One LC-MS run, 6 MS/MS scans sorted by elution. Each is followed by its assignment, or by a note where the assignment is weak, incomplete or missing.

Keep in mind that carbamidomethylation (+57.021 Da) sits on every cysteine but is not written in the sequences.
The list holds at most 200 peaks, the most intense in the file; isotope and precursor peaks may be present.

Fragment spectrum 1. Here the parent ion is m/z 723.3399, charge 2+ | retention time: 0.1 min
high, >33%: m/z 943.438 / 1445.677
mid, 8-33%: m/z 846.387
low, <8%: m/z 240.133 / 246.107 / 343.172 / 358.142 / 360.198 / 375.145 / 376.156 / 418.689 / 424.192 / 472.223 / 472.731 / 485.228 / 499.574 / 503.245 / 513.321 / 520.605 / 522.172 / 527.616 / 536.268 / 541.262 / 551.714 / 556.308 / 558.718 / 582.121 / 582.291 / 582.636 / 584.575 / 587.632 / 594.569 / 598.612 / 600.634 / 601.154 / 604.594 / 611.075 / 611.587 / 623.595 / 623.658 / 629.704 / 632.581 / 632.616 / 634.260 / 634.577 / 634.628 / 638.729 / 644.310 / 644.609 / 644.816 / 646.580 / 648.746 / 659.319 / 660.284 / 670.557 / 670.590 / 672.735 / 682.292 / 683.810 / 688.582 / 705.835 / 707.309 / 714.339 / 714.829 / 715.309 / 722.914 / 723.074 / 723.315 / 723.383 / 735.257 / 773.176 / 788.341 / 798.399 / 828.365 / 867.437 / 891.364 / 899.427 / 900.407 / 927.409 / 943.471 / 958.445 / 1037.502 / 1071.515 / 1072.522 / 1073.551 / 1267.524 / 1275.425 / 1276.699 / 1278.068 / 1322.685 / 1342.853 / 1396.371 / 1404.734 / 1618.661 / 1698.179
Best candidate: GTSEKPPTCQGQR [0.99]
PTMs: only the fixed ones
Bonds covered: 7 of 12
Peaks accounted for:
b3+: 246.107
y3-NH3+: 343.172
y3+: 360.198
b4+: 375.145
y8++: 472.223
b5-H2O+: 485.228
b5+: 503.245
y9++: 536.268
b6-H2O+: 582.291
y11++: 644.310
y11++ isotope: 644.816
parent-H2O++: 714.339
parent-NH3++: 714.829
b8+: 798.399
y7-H2O+: 828.365
y7+: 846.387
y8+: 943.438
parent+: 1445.677

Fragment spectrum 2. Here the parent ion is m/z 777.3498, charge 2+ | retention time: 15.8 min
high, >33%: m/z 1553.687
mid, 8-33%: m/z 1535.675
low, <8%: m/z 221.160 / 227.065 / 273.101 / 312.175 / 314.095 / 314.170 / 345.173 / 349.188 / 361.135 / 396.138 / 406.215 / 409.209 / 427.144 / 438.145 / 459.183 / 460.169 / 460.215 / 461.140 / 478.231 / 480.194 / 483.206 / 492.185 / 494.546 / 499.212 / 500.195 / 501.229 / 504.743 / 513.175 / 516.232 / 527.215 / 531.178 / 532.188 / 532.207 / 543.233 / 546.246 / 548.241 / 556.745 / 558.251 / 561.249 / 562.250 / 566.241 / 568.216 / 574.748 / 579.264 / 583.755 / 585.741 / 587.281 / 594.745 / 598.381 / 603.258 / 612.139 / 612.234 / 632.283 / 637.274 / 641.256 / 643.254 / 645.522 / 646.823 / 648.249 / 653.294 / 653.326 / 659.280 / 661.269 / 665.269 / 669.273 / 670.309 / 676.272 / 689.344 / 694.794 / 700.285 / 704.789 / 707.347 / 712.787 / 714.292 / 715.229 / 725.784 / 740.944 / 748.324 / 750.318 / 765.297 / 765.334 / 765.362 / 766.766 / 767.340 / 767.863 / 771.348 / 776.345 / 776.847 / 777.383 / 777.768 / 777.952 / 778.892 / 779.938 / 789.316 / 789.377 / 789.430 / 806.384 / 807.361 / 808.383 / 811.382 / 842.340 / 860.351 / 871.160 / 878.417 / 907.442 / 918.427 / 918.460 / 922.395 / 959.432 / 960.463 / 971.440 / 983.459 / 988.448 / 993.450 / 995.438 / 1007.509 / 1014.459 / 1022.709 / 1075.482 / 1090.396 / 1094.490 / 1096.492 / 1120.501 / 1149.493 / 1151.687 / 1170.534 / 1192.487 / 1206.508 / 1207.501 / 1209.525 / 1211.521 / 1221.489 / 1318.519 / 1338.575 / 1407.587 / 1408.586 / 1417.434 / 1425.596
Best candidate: KSEDTDIQACGMAK [0.99]
PTMs: only the fixed ones
Bonds covered: 12 of 13
Peaks accounted for:
b3+: 345.173
y3+: 349.188
y4+: 406.215
b5-H2O+: 543.233
b5+: 561.249
b5+ isotope: 562.250
y5+: 566.241
b10++: 574.748
b11-NH3++: 594.745
b11++: 603.258
y6+: 637.274
y12-NH3++: 661.269
b6+: 676.272
y13-NH3++: 704.789
y7+: 765.334
b7-H2O+: 771.348
y8+: 878.417
a9+: 960.463
b9-NH3+: 971.440
b9+: 988.448
y9+: 993.450
y10+: 1094.490
y11-NH3+: 1192.487
y11+: 1209.525
b12-H2O+: 1318.519
y12+: 1338.575
b13+: 1407.587
b13+ isotope: 1408.586
y13+: 1425.596
parent+: 1553.687

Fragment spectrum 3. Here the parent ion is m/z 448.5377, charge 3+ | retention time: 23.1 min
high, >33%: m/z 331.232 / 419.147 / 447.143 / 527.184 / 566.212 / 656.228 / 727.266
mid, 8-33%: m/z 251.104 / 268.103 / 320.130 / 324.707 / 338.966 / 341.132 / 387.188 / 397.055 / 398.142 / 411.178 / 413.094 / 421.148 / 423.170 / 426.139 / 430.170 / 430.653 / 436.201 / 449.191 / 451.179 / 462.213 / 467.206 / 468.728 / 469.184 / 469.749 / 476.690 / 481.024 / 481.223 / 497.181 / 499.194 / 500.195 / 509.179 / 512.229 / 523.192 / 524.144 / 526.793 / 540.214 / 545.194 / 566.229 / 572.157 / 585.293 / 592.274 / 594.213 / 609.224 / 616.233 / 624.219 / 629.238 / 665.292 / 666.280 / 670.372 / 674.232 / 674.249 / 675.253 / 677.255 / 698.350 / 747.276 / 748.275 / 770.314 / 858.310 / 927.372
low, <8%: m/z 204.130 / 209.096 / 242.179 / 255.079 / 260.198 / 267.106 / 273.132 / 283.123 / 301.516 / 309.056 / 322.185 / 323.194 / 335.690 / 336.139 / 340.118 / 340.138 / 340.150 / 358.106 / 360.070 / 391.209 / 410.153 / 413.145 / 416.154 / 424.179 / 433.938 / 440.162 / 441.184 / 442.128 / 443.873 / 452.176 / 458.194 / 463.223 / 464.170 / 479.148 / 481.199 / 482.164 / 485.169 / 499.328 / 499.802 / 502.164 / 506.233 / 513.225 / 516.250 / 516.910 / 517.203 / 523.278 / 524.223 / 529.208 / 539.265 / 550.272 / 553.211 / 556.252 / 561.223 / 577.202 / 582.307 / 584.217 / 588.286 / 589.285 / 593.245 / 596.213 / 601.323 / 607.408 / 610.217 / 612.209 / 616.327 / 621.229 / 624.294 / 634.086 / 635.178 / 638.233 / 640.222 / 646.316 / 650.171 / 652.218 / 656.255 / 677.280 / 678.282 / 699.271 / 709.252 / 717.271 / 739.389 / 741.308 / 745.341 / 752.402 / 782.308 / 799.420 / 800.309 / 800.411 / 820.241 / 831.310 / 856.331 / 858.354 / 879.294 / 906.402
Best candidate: EDYHEAMHALK [0.80]
Peaks accounted for:
y2+: 260.198
y3+: 331.232
y6++: 335.690
y7-H2O++: 391.209
int(DYH): 416.154
int(HEAM): 469.184
a4+: 517.203
b4-H2O+: 527.184
b4+: 545.194
y9++: 550.272
y5-NH3+: 582.307
b5-H2O+: 656.228
y6+: 670.372
b5+: 674.249
b6-H2O+: 727.266
y7+: 799.420
b7-H2O+: 858.310

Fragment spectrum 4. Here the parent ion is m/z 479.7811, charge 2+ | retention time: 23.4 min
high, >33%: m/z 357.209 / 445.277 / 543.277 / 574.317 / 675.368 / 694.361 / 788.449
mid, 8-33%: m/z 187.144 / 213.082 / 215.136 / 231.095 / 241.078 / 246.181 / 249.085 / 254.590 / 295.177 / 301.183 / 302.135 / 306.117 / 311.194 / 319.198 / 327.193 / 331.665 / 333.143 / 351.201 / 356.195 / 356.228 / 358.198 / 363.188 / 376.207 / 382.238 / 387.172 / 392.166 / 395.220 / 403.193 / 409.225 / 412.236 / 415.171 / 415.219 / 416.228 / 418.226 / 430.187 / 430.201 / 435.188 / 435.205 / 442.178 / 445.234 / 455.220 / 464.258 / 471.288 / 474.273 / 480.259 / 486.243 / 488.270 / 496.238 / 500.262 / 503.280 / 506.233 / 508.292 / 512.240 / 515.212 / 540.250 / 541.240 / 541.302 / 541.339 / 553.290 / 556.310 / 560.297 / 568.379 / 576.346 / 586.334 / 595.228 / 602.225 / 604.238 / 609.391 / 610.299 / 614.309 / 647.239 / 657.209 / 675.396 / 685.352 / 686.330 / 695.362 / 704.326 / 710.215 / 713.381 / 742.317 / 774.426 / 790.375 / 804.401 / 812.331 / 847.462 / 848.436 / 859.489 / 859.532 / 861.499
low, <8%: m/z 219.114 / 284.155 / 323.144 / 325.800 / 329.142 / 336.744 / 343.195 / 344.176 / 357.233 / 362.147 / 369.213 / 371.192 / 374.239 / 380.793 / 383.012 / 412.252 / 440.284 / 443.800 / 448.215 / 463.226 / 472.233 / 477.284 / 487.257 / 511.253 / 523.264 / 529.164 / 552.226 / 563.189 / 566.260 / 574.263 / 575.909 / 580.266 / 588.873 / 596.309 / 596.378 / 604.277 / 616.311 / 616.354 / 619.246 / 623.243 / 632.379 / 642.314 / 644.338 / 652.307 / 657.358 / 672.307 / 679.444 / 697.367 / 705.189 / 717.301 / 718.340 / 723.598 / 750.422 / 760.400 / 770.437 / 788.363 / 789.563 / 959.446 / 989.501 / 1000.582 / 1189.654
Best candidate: VALTEAQVK [0.99]
PTMs: none
Bonds covered: 7 of 8
Peaks accounted for:
y2+: 246.181
int(TEA): 302.135
y3-H2O+: 356.228
y3-NH3+: 357.209
y3+: 374.239
int(ALTE): 415.219
y4+: 445.277
y5-H2O+: 556.310
y5+: 574.317
y6-H2O+: 657.358
y6+: 675.368
b7+: 713.381
y7-H2O+: 770.437
y7+: 788.449
y8+: 859.489

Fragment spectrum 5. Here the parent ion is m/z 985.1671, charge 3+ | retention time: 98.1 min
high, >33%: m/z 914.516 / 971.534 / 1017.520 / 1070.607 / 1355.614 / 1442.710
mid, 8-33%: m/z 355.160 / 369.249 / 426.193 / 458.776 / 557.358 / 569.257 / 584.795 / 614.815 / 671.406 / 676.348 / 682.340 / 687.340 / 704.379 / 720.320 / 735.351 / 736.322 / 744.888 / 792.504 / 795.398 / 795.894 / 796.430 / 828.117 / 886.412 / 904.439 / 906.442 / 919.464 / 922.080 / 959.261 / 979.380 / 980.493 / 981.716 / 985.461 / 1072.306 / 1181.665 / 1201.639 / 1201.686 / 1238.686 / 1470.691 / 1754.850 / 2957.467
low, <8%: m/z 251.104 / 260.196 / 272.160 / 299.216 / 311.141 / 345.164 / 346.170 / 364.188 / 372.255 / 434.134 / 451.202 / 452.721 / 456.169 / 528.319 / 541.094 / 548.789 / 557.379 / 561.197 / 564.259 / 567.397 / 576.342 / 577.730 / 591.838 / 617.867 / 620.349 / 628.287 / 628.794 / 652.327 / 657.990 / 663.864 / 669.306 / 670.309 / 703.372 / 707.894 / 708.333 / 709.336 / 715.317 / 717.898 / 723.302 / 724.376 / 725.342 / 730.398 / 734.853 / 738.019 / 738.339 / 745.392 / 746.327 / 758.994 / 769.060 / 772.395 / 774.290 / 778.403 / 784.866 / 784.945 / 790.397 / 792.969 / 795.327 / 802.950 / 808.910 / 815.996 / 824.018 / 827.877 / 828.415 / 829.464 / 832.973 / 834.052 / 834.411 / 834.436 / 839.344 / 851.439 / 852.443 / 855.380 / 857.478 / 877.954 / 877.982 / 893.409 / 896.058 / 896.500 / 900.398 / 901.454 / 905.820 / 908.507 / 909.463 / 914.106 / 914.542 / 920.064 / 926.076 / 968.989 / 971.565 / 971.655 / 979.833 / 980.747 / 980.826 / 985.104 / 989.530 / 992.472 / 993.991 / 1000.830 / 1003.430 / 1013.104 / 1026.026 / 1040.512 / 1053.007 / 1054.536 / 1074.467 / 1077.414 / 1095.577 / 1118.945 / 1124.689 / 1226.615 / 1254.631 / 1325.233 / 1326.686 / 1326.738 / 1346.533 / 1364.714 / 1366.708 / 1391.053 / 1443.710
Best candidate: AILAGEYDALPEQAFYMVGPIEEVVTK [0.90]
PTMs: none
Bonds covered: 10 of 26
Peaks accounted for:
int(PEQ): 355.160
b4+: 369.249
int(YMVG): 451.202
y6+: 704.379
int(PEQAFY): 736.322
y8-H2O+: 896.500
b9+: 904.439
y8+: 914.516
y17++: 968.989
y9+: 971.534
a10+: 989.530
b10+: 1017.520
y10+: 1070.607
y11+: 1201.639
y12+: 1364.714
b14+: 1442.710
b14+ isotope: 1443.710

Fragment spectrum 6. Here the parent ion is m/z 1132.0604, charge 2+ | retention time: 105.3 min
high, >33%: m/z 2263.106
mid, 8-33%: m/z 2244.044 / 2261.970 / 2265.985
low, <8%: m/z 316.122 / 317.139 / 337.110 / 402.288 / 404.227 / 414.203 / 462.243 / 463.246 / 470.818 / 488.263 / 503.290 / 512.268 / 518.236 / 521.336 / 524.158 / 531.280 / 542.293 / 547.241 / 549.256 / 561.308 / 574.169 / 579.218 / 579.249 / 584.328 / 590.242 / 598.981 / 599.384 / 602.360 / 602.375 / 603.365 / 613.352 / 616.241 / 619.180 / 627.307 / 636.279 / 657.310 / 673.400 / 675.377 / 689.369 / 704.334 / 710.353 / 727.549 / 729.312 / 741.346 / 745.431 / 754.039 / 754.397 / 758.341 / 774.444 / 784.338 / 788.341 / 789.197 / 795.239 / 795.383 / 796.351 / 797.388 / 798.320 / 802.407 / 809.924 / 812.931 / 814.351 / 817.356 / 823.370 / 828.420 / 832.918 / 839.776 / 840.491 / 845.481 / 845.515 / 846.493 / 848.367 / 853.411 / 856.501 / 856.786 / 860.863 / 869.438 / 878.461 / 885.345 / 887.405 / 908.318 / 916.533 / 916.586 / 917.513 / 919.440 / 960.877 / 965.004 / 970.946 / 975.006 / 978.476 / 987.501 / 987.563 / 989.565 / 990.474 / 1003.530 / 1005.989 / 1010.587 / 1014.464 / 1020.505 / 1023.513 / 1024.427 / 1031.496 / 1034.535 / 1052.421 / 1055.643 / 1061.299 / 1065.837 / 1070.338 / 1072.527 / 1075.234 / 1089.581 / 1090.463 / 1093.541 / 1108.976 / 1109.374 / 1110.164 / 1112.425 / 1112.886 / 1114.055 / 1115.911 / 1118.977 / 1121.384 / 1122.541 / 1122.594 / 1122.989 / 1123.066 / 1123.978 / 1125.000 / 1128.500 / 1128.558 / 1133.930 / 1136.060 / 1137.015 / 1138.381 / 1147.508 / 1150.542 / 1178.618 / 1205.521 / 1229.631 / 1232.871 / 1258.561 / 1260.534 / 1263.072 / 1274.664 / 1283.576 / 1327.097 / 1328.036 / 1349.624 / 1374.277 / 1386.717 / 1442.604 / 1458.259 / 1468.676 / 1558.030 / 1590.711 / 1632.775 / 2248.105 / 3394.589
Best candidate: AFLEVNEEGSEAAAATAVVATGR [0.90]
PTMs: none
Bonds covered: 11 of 22
Peaks accounted for:
y4+: 404.227
y5+: 503.290
b5-H2O+: 542.293
y6+: 602.360
b6-NH3+: 657.310
y7+: 673.400
y8+: 774.444
y17++: 795.383
y9+: 845.481
y10+: 916.533
y11+: 987.563
parent-H2O++: 1123.066
b11+: 1205.521
b12-H2O+: 1258.561
y14+: 1274.664
b16+: 1590.711
parent+: 2263.106

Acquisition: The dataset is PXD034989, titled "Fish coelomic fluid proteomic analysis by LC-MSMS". Digestion enzyme: trypsin. Instrument: timsTOF Pro.